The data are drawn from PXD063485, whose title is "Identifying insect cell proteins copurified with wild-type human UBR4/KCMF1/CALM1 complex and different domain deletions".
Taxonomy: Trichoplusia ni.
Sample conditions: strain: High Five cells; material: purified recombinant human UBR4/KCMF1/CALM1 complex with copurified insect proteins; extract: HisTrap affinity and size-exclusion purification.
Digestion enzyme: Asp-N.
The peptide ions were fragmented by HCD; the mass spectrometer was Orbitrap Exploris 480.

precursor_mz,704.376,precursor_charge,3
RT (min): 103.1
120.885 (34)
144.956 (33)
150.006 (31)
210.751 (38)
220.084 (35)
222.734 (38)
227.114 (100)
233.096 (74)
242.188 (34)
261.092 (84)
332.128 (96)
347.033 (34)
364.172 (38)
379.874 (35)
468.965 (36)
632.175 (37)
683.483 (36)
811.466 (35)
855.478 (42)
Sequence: MEAASAGHVDIVRLLIAHHA
Confidence: 0.90
PTMs: none; Share of listed intensity explained: 48%; Bond coverage: 5 of 19; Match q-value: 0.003; Protein: Ankyrin repeat domain-containing protein 17 isoform X1 (LOC113496677, A0A7E5VUF2); Observed mass: 2110.106 Da; Peptide ends: one end was not made by the enzyme
Labelled peaks: 227.114 y2, 332.128 b3, 261.092 b2, 233.096 a2, 364.172 y3, 811.466 y15++